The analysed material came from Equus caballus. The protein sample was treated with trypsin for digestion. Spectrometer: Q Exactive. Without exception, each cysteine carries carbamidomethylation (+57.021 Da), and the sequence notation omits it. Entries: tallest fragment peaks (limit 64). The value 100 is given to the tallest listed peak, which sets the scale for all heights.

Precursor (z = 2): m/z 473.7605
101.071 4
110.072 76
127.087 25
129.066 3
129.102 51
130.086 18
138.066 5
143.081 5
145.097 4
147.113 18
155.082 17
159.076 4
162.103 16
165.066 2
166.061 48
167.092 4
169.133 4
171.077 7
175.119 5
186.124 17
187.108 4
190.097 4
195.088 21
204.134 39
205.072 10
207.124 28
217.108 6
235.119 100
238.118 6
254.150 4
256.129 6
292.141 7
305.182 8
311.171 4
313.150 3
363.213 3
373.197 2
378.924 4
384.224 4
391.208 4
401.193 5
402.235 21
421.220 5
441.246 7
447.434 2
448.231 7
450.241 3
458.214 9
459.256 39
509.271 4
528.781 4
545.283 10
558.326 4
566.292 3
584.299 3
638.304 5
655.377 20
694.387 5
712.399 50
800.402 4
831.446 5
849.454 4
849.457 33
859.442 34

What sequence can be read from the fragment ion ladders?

Precursor (2+) at m/z 473.7605: neutral mass 945.506 Da.

The y ions, taken from the C-terminus, build up from water plus a proton (19.018):
y1 147.113: +128.095 = K
y2 204.134: +57.021 = G
y3 305.182: +101.048 = T
y4 402.235: +97.053 = P
y5 459.256: +57.021 = G
y6 558.326: +99.070 = V
y7 655.377: +97.051 = P
y8 712.399: +57.022 = G
y9 849.457: +137.058 = H
Interval from the last y ion to the full peptide (MH+): 97.06 = P

Here is the b series, read from the N-terminus and starting from a proton (1.007):
b2 235.119: +234.112 = perhaps A + Y, or F + S, or H + P (order unknown)
b3 292.141: +57.022 = G
b(n) 545.283: +253.142 = perhaps P + R (order unknown)
b(n) 800.402: +255.119 = an unresolved gap
From the last b ion to the whole peptide (MH+ - H2O): 128.10 = K

Peptide matched to the spectrum: PHGPVGPTGK, computed mass 945.503 Da.

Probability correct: 99%
Peaks accounted for: y1 +K at 147.11; y2 +G at 204.13; y3 +T at 305.18; y4 +P at 402.24; y5 +G at 459.26; y6 +V at 558.33; y7 +P at 655.38; y8 +G at 712.40; y9 +H at 849.46; b2 +PH at 235.12; b3 +G at 292.14; b6 +PVG at 545.28; b9 +PTG at 800.40; y1-H2O at 129.10; y1-NH3 at 130.09; y2-H2O at 186.12; y2-NH3 at 187.11; y4-H2O at 384.22; y5-H2O at 441.25; y8-H2O at 694.39; y9-H2O at 831.45; b2-H2O at 217.11; a2 at 207.12; GP-CO internal at 127.09; GP internal at 155.08; TG internal at 159.08; HG-CO internal at 167.09; HG internal at 195.09; GPT-H2O internal at 238.12; GPV internal at 254.15; GPT internal at 256.13; GPVG internal at 311.17; GPTG internal at 313.15; HGPV internal at 391.21; PVGPTG internal at 509.27; H immonium at 110.07